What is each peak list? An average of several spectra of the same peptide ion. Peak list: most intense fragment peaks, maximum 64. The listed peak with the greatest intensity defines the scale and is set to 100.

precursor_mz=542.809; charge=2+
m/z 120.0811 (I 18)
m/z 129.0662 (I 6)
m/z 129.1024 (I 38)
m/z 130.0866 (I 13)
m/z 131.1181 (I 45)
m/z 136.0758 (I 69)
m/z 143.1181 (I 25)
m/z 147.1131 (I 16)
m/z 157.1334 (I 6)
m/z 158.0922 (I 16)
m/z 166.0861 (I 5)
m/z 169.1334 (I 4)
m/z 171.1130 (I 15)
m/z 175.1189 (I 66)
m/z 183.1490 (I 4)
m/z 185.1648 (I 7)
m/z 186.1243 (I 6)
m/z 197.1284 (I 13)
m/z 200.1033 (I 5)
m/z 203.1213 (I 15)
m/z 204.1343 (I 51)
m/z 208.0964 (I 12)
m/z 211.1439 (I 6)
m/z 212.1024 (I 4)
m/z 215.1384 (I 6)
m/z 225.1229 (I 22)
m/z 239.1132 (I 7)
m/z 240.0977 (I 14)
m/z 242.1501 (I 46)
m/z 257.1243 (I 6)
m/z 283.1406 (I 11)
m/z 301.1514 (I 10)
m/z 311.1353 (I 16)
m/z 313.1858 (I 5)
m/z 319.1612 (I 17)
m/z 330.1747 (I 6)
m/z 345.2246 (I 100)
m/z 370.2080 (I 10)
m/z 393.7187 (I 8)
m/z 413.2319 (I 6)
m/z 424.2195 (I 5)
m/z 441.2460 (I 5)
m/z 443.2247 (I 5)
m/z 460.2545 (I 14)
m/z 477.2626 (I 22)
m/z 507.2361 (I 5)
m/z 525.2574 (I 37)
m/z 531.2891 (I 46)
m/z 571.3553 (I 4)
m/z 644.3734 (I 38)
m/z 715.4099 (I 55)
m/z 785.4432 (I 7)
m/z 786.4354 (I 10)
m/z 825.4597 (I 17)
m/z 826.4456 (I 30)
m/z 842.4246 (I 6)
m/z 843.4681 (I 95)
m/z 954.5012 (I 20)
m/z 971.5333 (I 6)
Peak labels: 175.12 (y1 +R) | 345.22 (y3 +GL) | 460.25 (y4 +D) | 531.29 (y5 +A) | 644.37 (y6 +L) | 715.41 (y7 +A) | 843.47 (y8 +Q) | 971.53 (y9 +Q) | 242.15 (b2 +IQ) | 370.21 (b3 +Q) | 441.25 (b4 +A) | 158.09 (y1-NH3) | 443.22 (y4-NH3) | 825.46 (y8-H2O) | 826.45 (y8-NH3) | 413.23 (y8-H2O²⁺) | 954.50 (y9-NH3) | 477.26 (y9-H2O²⁺) | 225.12 (b2-NH3) | 424.22 (b4-NH3) | 143.12 (internal GL-CO) | 171.11 (internal GL) | 200.10 (internal QA) | 257.12 (internal QQ) | 313.19 (internal QAL)
Proposed sequence: IQQALADGLR
Probability correct: 99%
PTMs: none; Formula: C46H81N15O15; Theoretical neutral mass: 1083.6037 Da; Bond coverage: 8 of 9; Organism: Escherichia coli

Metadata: Source species: Escherichia coli. Note that fragmentation was by HCD.